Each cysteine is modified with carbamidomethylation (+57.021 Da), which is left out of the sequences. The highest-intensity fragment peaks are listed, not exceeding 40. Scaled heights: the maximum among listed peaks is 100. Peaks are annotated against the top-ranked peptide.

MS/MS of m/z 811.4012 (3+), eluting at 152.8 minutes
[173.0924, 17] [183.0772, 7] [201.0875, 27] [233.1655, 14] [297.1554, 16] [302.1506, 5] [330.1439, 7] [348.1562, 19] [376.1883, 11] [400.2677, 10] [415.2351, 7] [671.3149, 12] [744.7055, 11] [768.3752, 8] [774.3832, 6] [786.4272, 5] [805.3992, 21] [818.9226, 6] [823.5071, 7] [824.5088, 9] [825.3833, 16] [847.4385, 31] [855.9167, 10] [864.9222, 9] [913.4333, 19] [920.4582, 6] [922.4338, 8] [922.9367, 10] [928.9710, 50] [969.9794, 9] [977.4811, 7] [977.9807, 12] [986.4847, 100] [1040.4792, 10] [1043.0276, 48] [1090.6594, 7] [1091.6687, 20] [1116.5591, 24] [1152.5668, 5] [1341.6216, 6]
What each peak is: 818.9226 = y14^2+; 847.4385 = y15^2+; 928.9710 = y16^2+; 986.4847 = y17^2+; 1043.0276 = y18^2+; 1116.5591 = y19^2+; 744.7055 = y19^3+; 201.0875 = b2; 348.1562 = b3; 920.4582 = y16-17^2+; 977.4811 = y17-18^2+; 183.0772 = b2-18; 330.1439 = b3-18; 173.0924 = a2; 805.3992 = prec-18^3+; 376.1883 = internal FID; 977.9807 = y17-18^2+ 13C
Match: EAFIDYGEEFSGRGRIPVFDK
Assignment confidence: 90%
PTMs: none | Elemental formula: C111H162N28O34 | Calculated monoisotopic mass: 2431.1808 Da | Error: +0.4 ppm | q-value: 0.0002 | Protein match: Cytochrome P450, family 2, subfamily c, polypeptide 68 (Cyp2c68, K7N6C2) | Residues: 85-105 | Organism: Mus musculus

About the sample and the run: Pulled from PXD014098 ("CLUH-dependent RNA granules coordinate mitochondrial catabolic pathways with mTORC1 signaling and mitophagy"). Material from Mus musculus was analysed. Recorded for this sample: material: primary hepatocytes; genotype: liver-specific Cluh knockout. Proteins were digested with trypsin. These are HCD spectra acquired on Q Exactive.